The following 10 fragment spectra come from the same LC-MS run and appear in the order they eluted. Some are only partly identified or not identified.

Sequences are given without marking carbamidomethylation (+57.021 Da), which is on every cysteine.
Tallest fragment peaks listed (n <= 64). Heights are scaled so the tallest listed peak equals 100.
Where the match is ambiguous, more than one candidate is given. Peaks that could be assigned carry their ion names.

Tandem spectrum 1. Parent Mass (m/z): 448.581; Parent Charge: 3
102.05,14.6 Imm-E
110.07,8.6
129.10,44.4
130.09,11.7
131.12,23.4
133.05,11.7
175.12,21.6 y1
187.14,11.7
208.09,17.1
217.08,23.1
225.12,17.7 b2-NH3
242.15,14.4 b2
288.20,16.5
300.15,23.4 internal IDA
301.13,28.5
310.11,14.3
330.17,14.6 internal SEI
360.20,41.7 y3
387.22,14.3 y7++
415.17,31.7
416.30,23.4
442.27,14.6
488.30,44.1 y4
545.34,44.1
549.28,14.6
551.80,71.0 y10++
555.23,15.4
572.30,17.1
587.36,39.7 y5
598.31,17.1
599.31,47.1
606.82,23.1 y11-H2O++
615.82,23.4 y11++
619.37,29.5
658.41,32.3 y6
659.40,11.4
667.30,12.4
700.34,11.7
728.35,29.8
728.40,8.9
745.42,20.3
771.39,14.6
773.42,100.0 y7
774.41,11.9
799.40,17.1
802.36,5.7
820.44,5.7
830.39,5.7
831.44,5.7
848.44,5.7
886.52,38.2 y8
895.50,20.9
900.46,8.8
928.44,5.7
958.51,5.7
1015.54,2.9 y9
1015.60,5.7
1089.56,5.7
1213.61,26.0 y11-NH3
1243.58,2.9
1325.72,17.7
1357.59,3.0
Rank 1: LQSEIDAVKGQR
Confidence in the match: 0.99
Theoretical neutral mass: 1342.7205 Da
Bonds covered: 10 of 11

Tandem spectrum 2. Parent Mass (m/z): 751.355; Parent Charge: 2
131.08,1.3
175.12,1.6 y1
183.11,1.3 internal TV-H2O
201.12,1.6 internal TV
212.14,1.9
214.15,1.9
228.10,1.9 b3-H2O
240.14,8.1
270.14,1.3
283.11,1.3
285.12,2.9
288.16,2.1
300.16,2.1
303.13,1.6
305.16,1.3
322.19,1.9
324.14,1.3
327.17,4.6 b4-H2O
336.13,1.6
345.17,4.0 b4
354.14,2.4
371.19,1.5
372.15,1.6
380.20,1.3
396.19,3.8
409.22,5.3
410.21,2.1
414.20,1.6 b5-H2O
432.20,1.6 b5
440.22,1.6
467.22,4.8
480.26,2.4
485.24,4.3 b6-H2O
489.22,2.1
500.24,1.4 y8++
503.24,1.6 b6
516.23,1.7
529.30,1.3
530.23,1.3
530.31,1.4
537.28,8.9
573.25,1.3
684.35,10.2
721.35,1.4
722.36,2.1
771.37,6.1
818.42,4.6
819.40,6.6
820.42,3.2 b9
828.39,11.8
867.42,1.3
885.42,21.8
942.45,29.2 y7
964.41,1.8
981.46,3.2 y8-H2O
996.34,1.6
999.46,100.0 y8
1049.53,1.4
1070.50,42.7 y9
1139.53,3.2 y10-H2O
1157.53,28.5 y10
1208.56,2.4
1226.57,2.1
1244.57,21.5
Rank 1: GSTVSAGLFSM[+15.9949]CLR
Confidence in the match: 0.90
Theoretical neutral mass: 1500.7065 Da
Bonds covered: 6 of 13
Protein's organism: Cyprinus carpio

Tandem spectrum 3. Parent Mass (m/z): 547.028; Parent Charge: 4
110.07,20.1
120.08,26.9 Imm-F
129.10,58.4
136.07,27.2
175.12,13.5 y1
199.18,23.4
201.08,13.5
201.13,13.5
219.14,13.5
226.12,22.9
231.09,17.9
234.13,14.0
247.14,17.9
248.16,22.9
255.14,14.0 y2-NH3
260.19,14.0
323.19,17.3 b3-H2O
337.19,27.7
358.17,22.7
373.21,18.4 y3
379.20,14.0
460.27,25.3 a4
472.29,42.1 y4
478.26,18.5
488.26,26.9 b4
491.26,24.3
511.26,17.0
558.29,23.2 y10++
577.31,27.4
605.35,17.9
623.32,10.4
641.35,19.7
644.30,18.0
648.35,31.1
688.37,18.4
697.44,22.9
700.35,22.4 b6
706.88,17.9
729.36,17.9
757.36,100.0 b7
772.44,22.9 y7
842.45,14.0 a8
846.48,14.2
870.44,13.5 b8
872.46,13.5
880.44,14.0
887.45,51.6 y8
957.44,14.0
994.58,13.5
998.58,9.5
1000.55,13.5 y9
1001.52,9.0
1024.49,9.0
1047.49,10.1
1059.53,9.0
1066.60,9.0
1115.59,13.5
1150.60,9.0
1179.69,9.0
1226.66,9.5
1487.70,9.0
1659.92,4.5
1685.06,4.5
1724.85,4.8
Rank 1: SRPFPDGLAEDIDKGDVTPR
Confidence in the match: 0.99
Theoretical neutral mass: 2184.0811 Da
Bonds covered: 11 of 19

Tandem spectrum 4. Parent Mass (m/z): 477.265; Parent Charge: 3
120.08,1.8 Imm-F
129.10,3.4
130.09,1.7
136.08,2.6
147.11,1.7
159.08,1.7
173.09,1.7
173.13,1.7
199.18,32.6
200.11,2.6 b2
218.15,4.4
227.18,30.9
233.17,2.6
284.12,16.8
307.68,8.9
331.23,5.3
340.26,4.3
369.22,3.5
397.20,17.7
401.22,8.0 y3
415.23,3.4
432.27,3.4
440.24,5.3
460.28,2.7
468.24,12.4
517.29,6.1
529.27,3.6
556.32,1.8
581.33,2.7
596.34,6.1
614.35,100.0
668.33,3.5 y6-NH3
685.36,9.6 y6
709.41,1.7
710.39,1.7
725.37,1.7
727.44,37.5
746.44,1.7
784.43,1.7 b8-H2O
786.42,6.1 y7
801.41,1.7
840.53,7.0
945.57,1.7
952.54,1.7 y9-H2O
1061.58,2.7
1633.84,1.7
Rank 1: AQLFALTGVQPER
Confidence in the match: 0.80
Lower-ranked matches: LIEELEELELAK at M+1 - 0.05

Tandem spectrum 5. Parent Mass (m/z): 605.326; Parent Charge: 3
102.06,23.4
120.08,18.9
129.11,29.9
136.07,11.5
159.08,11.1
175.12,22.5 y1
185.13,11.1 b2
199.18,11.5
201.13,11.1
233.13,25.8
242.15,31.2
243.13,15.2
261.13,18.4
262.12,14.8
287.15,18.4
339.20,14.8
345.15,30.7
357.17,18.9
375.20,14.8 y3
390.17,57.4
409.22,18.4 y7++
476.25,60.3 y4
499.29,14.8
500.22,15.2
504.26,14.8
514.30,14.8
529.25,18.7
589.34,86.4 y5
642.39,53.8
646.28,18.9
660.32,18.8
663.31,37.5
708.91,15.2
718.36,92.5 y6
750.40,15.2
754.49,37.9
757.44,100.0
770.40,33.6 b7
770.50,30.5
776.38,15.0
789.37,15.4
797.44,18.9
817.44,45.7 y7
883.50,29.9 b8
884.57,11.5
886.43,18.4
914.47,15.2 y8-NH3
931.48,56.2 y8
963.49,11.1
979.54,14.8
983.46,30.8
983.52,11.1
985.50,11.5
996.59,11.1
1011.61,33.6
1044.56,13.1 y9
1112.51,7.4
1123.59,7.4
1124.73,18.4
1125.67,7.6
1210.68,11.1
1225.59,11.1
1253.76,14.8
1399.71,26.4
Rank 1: ALLQTDQINVELTAER
Confidence in the match: 0.99
Theoretical neutral mass: 1812.9581 Da
Bonds covered: 9 of 15

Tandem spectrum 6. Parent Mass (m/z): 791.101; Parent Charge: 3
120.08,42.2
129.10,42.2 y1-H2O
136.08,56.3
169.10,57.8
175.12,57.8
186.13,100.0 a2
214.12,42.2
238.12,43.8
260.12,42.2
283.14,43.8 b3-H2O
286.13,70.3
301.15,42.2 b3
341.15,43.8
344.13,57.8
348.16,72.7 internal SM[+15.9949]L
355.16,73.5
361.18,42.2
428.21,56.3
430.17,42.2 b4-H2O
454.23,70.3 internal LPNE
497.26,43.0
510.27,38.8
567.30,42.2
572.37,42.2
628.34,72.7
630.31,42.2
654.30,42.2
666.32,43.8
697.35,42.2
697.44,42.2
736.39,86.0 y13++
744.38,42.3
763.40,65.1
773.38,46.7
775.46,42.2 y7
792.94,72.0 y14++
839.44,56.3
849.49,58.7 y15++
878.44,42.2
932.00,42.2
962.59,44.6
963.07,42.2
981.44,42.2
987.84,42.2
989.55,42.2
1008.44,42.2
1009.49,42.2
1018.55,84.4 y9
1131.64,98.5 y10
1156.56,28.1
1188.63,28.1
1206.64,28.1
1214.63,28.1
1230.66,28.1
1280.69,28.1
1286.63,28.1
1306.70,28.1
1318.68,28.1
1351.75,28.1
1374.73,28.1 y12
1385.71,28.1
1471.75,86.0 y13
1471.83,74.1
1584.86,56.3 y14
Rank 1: NVSM[+15.9949]LIILPNEIQDKTTGLQK
Confidence in the match: 0.90
Theoretical neutral mass: 2370.2828 Da
Bonds covered: 8 of 20
Protein's organism: Cyprinus carpio

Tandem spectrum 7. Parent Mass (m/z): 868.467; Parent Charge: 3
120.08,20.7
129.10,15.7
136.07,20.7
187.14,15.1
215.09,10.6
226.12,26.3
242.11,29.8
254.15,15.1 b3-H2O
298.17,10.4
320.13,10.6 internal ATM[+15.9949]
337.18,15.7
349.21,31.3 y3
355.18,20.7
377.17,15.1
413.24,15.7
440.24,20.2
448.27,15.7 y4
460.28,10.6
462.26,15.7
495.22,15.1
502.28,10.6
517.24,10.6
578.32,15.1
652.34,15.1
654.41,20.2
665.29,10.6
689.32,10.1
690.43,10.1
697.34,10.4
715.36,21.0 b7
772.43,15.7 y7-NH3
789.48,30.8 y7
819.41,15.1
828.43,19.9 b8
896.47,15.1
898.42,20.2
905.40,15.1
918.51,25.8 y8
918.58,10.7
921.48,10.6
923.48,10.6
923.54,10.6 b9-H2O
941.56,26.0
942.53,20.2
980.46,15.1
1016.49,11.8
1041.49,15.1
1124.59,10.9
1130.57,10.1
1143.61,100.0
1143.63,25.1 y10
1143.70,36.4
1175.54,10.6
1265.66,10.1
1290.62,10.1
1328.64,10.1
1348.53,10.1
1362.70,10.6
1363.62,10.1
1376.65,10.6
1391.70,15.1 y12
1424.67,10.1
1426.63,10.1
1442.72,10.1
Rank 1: LGTDTQVILLSATM[+15.9949]PQEVLEVTTK
Confidence in the match: 0.90
Theoretical neutral mass: 2602.3775 Da
Bonds covered: 8 of 23

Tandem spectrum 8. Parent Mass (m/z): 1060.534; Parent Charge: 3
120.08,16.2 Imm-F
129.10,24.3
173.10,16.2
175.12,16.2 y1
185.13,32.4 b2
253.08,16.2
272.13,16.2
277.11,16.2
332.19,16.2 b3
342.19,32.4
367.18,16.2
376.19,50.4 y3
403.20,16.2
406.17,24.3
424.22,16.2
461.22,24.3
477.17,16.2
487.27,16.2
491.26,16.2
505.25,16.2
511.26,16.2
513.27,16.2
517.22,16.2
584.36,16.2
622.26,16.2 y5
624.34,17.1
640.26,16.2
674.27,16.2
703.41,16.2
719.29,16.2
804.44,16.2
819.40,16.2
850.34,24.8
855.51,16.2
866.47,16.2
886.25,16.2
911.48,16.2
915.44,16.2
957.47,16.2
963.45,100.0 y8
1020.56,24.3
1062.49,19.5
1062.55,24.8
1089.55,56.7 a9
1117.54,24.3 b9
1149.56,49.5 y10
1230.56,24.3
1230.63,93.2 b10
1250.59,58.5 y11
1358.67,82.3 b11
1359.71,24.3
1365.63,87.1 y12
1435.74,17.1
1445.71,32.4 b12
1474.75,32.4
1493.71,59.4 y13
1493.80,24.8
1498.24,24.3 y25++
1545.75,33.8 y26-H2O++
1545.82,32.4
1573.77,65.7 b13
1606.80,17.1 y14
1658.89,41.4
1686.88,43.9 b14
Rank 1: AIFEEELRELQSQIKDTSVIVEMDNSR
Confidence in the match: 0.99
Theoretical neutral mass: 3178.5816 Da
Bonds covered: 15 of 26

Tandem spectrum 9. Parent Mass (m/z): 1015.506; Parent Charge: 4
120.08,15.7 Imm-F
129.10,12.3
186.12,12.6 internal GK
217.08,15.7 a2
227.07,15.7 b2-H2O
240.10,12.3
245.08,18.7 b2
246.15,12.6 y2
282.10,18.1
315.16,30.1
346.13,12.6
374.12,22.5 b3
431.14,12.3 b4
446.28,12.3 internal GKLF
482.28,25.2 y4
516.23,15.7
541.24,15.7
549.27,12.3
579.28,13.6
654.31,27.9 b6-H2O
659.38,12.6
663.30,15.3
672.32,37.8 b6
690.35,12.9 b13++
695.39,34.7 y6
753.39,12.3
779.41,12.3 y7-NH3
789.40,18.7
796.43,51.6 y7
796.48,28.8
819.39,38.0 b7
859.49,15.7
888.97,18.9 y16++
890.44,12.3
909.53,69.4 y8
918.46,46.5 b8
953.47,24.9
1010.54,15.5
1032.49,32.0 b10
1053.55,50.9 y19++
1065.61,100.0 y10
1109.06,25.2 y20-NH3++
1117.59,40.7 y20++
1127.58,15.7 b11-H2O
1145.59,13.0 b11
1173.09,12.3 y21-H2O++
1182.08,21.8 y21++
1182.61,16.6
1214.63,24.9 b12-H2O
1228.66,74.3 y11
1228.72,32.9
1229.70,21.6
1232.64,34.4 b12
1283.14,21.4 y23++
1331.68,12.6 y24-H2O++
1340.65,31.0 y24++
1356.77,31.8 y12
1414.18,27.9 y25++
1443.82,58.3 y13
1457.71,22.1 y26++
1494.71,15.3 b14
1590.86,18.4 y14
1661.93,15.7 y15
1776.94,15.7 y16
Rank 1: [+42.0106]-SDEGKLFVGGLSFDTTEQSLEDAFSKYGVITNVHVAR
Confidence in the match: 0.99
Theoretical neutral mass: 4057.9909 Da
Bonds covered: 26 of 36

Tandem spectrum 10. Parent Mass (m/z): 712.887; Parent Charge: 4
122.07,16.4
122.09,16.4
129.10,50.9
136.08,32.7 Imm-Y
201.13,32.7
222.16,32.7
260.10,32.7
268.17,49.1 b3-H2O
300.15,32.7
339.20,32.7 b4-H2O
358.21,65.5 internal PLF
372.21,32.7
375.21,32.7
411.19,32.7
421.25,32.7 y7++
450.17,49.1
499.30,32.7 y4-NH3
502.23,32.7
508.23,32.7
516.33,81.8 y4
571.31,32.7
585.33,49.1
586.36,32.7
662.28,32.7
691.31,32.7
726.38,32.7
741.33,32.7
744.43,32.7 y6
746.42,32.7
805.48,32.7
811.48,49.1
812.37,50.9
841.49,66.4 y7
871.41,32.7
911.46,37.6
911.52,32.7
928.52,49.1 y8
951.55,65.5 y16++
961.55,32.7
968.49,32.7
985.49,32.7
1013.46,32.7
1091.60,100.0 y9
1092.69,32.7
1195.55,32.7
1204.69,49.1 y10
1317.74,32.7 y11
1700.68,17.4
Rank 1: ATIANM[+15.9949]DTIPLFVQLLYSPLDNVKR
Confidence in the match: 0.90
Theoretical neutral mass: 2847.5205 Da
Bonds covered: 8 of 24

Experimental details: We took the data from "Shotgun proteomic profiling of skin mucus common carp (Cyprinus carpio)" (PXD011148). Sample origin: Cyprinus carpio. The study examines how common carp skin mucus proteins change after exposure to the ciliate parasite Ichthyophthirius multifiliis. Fish were exposed by cohabitation with naturally infected gourami, and their skin mucus was sampled at 1 and 9 days post-exposure, alongside non-exposed controls (3 fish per group). Proteins were cut into peptides with trypsin. Note that the instrument was TripleTOF 5600.